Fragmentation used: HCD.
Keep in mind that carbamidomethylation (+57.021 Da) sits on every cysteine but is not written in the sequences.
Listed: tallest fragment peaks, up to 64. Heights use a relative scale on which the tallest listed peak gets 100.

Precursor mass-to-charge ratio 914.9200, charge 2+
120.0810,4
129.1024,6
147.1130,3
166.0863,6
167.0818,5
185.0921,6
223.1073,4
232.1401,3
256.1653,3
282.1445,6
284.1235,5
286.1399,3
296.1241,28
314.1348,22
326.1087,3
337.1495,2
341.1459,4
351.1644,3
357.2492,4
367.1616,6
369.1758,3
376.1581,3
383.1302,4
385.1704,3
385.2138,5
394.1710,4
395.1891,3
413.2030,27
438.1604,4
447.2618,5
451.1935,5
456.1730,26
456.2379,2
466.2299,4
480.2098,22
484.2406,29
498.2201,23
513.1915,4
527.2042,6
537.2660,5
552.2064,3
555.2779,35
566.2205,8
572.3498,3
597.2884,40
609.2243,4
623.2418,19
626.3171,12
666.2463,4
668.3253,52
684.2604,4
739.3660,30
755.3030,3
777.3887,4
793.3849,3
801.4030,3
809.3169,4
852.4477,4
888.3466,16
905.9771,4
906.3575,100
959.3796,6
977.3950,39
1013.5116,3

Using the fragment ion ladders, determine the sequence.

The uncharged mass of the precursor at m/z 914.9200 (2+) is 1827.825 Da.

y ladder (C-terminus first), start = water + proton (19.018):
y1 166.0863: +147.0685 = F
y2 223.1073: +57.0210 = G
y ion 337.1495: +114.0422 = a mass that would fit N, or G + G
y ion 394.1710: +57.0215 = G
y ion 451.1935: +57.0225 = G
y ion 566.2205: +115.0270 = D
y ion 623.2418: +57.0213 = G
y ion 906.3575: +283.1157 = a gap (could be P + W, in either order)
y ion 977.3950: +71.0375 = A
The last y ion falls 851.44 short of MH+, which corresponds to a gap of unknown composition

b ladder, starting at 1.007 for a proton, read from the N-terminus:
b2 185.0921: +184.0848 = a gap (could be P + S, in either order)
b3 282.1445: +97.0524 = P
b4 369.1758: +87.0313 = S
b5 498.2201: +129.0443 = E
b6 597.2884: +99.0683 = V
b7 668.3253: +71.0369 = A
b8 739.3660: +71.0407 = A
b9 852.4477: +113.0817 = L/I

So far the sequence reads <184.0848>PSEVAALA<283.1157>GDGG<114.0422>GF, with masses in place of the unread parts. Any L could be I.

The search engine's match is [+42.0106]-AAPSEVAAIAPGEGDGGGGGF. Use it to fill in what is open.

184.0848 = [+42.0106]-AA (calculated 184.085)
283.1157 = PGE (calculated 283.117)
114.0422 = GG (calculated 114.043)
Calculated mass 1827.828 Da; observed 1827.825 Da.

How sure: 99%
Annotated peaks:
y1+: 166.0863
y2+: 223.1073
y4+: 337.1495
y5+: 394.1710
y6+: 451.1935
y7+: 566.2205
y8+: 623.2418
y11+: 906.3575
y12+: 977.3950
b2+: 185.0921
b3+: 282.1445
b4+: 369.1758
b5+: 498.2201
b6+: 597.2884
b7+: 668.3253
b8+: 739.3660
b9+: 852.4477
y11-H2O+: 888.3466
y12-H2O+: 959.3796
b2-H2O+: 167.0818
b4-H2O+: 351.1644
b5-H2O+: 480.2098
AAI internal: 256.1653
PGE internal: 284.1235
PSE-H2O internal: 296.1241
PSE internal: 314.1348
PGEG internal: 341.1459
APSE internal: 385.1704
PSEV internal: 413.2030
PGEGD internal: 456.1730
PSEVA internal: 484.2406
PGEGDG internal: 513.1915
PSEVAA internal: 555.2779
imm. F: 120.0810